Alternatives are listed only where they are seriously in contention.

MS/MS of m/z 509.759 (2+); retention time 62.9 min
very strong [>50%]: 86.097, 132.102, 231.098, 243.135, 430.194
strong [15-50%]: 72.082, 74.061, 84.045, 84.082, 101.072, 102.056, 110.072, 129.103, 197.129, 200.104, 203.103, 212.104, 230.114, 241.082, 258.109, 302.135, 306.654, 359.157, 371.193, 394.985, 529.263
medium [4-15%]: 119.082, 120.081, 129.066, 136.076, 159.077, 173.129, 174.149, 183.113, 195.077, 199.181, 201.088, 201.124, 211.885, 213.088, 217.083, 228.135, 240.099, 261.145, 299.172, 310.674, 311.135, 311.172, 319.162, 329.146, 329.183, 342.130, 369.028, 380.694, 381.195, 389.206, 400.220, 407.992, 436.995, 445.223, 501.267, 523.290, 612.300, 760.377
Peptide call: TEAQVTQEL - 0.99
PTMs: none
Elemental formula: C42H71N11O18
Calculated monoisotopic mass: 1017.4979 Da
Cleavages seen: 7 of 8
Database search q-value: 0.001
Source protein: Speckle targeted PIP5K1A-regulated poly(A) polymerase (TUT1, Q9H6E5)
Species: Homo sapiens
Neutral mass: 1017.503 Da
Order taken from the database: T1-E2
Fragment annotation:
V immonium 72.082
a1 74.061
E-18 immonium 84.045
L/I immonium 86.097
Q immonium 101.072
E immonium 102.056
y1 132.102
VT-28 internal 173.129
VT-18 internal 183.113
AQ internal 200.104
EA internal 201.088
VT internal 201.124
a2 203.103
TQ-18 internal 212.104
b2-18 213.088
QV internal 228.135
TQ internal 230.114
b2 231.098
QE-18 internal 240.099
y2-18 243.135
QE internal 258.109
y2 261.145
AQV internal 299.172
b3 302.135
EAQ-18 internal 311.135
QVT-18 internal 311.172
EAQ internal 329.146
QVT internal 329.183
TQE internal 359.157
y3-18 371.193
y3 389.206
AQVT internal 400.220
b4 430.194
a5 501.267
b5 529.263
b6-18 612.300

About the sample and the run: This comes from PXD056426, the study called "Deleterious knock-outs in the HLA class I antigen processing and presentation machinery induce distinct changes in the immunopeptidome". The sample originates from Homo sapiens. Experimental condition: strain: HAP1; material: cultured cells; extract: HLA class I immunopeptides (W6/32 immunoprecipitation). Prep note: protease digestion skipped. Acquired on Q Exactive HF with HCD.